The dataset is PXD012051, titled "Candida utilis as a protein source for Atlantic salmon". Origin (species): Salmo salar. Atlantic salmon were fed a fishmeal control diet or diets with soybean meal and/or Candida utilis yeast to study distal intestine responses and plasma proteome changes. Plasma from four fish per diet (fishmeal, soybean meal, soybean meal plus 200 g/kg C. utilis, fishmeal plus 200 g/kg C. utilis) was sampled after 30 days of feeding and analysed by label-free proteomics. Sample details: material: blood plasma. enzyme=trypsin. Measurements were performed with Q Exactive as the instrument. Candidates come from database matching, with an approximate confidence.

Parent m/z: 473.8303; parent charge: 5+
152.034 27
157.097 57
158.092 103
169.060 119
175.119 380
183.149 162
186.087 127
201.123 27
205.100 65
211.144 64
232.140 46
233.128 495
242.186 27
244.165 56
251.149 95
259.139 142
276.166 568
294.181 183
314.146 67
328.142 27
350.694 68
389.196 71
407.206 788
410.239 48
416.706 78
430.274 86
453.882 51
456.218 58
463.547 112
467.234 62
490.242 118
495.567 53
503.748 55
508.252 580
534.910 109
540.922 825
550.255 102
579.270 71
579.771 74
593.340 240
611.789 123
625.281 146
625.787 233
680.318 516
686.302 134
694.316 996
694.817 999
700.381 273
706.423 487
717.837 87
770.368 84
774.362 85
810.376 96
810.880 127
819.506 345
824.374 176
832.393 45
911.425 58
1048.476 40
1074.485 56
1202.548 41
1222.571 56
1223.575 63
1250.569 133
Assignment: GQQYHRPYGYHPYPLTMTR
Probability correct: 0.99
Modified residues: none
Formula: C108H153N31O28S
Calculated monoisotopic mass: 2364.1222 Da
Precursor mass error: -3.0 ppm
Bonds covered: 11 of 18
Protein's organism: Salmo salar
Measured neutral mass: 2364.115 Da
Assignments: 175.119: y1; 276.166: y2; 407.206: y3; 508.252: y4; 186.087: b2; 314.146: b3; 770.368: b6; 1250.569: b10; 625.787: b10^2+; 694.316: b11^2+; 495.567: b12^3+; 824.374: b13^2+; 259.139: y2-NH3; 389.196: y3-H2O; 490.242: y4-H2O; 700.381: y6-H2O; 350.694: y6-H2O^2+; 169.060: b2-NH3; 158.092: a2; 1222.571: a10; 183.149: internal-PL-CO; 211.144: internal-PL; 694.817: b11^2+ M+1; 1223.575: a10 M+1